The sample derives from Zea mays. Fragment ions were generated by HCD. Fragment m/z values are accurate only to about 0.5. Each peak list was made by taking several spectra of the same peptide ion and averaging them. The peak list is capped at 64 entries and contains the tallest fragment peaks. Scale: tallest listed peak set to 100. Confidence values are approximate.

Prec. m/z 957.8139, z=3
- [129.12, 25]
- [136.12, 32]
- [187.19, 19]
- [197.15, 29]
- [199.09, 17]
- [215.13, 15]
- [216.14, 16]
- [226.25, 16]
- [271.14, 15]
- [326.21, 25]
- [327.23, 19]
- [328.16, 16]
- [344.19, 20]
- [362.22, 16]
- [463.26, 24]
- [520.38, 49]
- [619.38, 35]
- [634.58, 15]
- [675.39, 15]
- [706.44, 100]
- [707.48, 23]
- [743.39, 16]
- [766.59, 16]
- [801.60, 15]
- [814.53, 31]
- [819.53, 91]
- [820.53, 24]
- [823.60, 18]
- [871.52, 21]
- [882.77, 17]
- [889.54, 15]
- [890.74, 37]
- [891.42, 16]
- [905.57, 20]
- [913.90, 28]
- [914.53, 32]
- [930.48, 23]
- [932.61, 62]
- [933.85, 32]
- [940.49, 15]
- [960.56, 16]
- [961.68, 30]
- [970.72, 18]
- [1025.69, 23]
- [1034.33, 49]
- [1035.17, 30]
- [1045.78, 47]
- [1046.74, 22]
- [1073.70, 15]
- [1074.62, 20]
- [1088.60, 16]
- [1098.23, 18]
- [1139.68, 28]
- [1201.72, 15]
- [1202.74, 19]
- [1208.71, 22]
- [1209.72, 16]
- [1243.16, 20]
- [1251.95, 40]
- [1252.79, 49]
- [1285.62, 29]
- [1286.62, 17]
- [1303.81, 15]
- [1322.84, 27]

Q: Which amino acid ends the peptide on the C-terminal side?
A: K, that is, lysine.

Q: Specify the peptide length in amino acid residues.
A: Its length is 27 residues.

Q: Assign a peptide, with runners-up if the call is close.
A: RNPNFNAGSPTEYTNYLIISVGTGSAK (confident, 99%)

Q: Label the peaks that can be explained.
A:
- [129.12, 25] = y1-H2O or a1
- [136.12, 32] = immonium Y
- [187.19, 19] = unassigned
- [197.15, 29] = unassigned
- [199.09, 17] = unassigned
- [215.13, 15] = unassigned
- [216.14, 16] = unassigned
- [226.25, 16] = unassigned
- [271.14, 15] = b2
- [326.21, 25] = unassigned
- [327.23, 19] = unassigned
- [328.16, 16] = unassigned
- [344.19, 20] = unassigned
- [362.22, 16] = y4
- [463.26, 24] = y5
- [520.38, 49] = y6
- [619.38, 35] = y7
- [634.58, 15] = unassigned
- [675.39, 15] = unassigned
- [706.44, 100] = y8
- [707.48, 23] = y8 isotope
- [743.39, 16] = b6
- [766.59, 16] = b14-H2O(2+)
- [801.60, 15] = y9-H2O
- [814.53, 31] = b7
- [819.53, 91] = y9
- [820.53, 24] = y9 isotope
- [823.60, 18] = b15-H2O(2+)
- [871.52, 21] = b8
- [882.77, 17] = unassigned
- [889.54, 15] = unassigned
- [890.74, 37] = unassigned
- [891.42, 16] = unassigned
- [905.57, 20] = unassigned
- [913.90, 28] = b16(2+)
- [914.53, 32] = unassigned
- [930.48, 23] = a9
- [932.61, 62] = y10
- [933.85, 32] = unassigned
- [940.49, 15] = b9-H2O
- [960.56, 16] = unassigned
- [961.68, 30] = b17-H2O(2+)
- [970.72, 18] = b17(2+)
- [1025.69, 23] = unassigned
- [1034.33, 49] = unassigned
- [1035.17, 30] = unassigned
- [1045.78, 47] = y11
- [1046.74, 22] = y11 isotope
- [1073.70, 15] = unassigned
- [1074.62, 20] = b19-H2O(2+)
- [1088.60, 16] = unassigned
- [1098.23, 18] = unassigned
- [1139.68, 28] = b11-NH3
- [1201.72, 15] = unassigned
- [1202.74, 19] = unassigned
- [1208.71, 22] = y12
- [1209.72, 16] = y12 isotope
- [1243.16, 20] = unassigned
- [1251.95, 40] = unassigned
- [1252.79, 49] = y24(2+)
- [1285.62, 29] = b12
- [1286.62, 17] = b12 isotope
- [1303.81, 15] = unassigned
- [1322.84, 27] = y13